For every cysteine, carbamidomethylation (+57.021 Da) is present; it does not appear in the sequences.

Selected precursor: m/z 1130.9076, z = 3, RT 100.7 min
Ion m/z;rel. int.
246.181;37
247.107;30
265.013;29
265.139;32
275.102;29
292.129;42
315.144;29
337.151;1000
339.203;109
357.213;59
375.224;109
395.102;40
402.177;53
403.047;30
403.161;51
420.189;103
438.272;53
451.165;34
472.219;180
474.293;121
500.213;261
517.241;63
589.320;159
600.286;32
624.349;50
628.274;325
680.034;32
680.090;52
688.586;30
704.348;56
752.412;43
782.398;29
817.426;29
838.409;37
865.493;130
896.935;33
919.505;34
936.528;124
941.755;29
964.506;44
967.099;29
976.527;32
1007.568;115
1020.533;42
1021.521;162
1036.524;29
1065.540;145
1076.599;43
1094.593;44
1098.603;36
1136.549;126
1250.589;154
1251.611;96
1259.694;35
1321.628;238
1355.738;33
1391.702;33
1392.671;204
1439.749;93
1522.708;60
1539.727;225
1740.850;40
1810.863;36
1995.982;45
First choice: QPQYQPLQVWQLAASLFAANN[Deamidated]GFLDN[Deamidated]VEVK (high, 98%)
Modified residues: deamidation on N21 and deamidation on N26
Chemical formula: C156H232N38O47
Calculated monoisotopic mass: 3389.6932 Da
Share of listed intensity explained: 71%
Backbone bonds with an ion: 14 of 29
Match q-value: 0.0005
From protein: ATP synthase subunit alpha (atpA, Q0K5M5)
Measured neutral mass: 3389.701 Da
Order not fixed by the main ion series: Q1-Y4, Q5-L16, V29-K30
Identified fragments: y_2 (246.181); int. QY (292.129); int. WQ (315.144); b_3-17 (337.151); int. QPL (339.203); y_3-18 (357.213); y_3 (375.224); int. QYQ (420.189); int. PLQV (438.272); y_4 (474.293); b_4-17 (500.213); b_4 (517.241); y_5 (589.320); int. PLQVW (624.349); b_5-17 (628.274); y_6 (704.348); int. PLQVWQ (752.412); y_7 (817.426); b_7-17 (838.409); y_17-18^2 (896.935); y_8 (964.506); y_9 (1021.521); b_9-17 (1065.540); y_10 (1136.549); y_11 (1250.589); b_10-17 (1251.611); y_12 (1321.628); y_13 (1392.671); y_14-17 (1522.708); y_14 (1539.727)

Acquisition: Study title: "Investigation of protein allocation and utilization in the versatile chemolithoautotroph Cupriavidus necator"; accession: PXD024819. Species sampled: Cupriavidus necator H16. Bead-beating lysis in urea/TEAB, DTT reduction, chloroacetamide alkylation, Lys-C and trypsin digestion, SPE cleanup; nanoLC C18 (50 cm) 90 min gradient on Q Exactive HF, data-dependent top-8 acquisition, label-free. Experimental condition: strain: H16 (DSM 428); genome: GCA_000009285.2; material: whole cells; setting: chemostat steady state; medium: minimal medium, ammonium limitation (fructose carbon source); dilution rate: 0.25 per hour. Proteins were cut into peptides with trypsin. Precursors were fragmented using HCD; instrument: Q Exactive HF.